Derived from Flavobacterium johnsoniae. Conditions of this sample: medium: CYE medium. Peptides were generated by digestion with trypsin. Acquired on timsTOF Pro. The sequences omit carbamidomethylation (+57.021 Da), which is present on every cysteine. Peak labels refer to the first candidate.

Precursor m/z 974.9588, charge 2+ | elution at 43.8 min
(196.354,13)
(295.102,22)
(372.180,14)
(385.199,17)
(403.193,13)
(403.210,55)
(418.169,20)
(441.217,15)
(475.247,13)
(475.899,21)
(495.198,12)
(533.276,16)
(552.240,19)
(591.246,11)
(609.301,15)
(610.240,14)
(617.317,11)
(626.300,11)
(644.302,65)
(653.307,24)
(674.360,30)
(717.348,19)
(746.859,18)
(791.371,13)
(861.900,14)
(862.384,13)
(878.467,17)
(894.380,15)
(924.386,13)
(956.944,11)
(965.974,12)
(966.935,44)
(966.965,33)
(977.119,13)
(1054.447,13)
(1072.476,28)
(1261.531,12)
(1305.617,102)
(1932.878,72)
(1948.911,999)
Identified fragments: parent at 1948.911; y13 at 1305.617; b7 at 644.302; y4 at 403.210; y7 at 674.360; y13 2+ at 653.307; y14 2+ at 717.348; b5-H2O at 441.217; b11-NH3 at 1054.447; b7-H2O at 626.300
Matches:
1. LNSGSGQPNDTFGSLAGGNR: 60%
2. anything else: 40%